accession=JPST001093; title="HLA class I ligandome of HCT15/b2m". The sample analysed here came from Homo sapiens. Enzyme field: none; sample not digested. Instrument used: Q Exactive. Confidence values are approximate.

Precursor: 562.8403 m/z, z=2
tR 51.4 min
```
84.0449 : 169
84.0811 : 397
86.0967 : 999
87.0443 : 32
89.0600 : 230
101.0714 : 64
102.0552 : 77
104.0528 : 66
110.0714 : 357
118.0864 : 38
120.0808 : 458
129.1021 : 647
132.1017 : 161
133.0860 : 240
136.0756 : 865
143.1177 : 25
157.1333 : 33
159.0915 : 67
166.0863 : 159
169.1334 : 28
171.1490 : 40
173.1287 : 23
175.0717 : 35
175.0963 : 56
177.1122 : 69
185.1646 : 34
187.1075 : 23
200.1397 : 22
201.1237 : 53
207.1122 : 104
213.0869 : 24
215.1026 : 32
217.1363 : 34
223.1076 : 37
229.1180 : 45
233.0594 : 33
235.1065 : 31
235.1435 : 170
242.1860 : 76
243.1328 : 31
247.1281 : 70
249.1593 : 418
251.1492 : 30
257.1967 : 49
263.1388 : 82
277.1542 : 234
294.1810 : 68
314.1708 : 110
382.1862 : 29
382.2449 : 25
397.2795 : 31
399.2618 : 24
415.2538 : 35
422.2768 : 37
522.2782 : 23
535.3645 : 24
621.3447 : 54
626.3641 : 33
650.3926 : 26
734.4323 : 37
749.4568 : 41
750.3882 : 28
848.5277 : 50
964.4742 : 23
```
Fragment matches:
84.0811,K-NH3 immonium
86.0967,L/I immonium
120.0808,F immonium
136.0756,Y immonium
166.0863,y1
187.1075,int(VD-CO)
201.1237,int(DL-CO)
215.1026,int(VD)
229.1180,int(DL)
235.1435,int(YV-CO)
242.1860,int(LK)
249.1593,a2
257.1967,int(KK)
263.1388,int(YV)
277.1542,b2
294.1810,y2
314.1708,int(VVD)
422.2768,y3
535.3645,y4
650.3926,y5
749.4568,y6
848.5277,y7
Putative IDs:
- LYVVDLKKF (high, 99%)
Intensity explained: 58%
Neutral mass: 1123.666 Da
Order not shown by the fragments: L1-Y2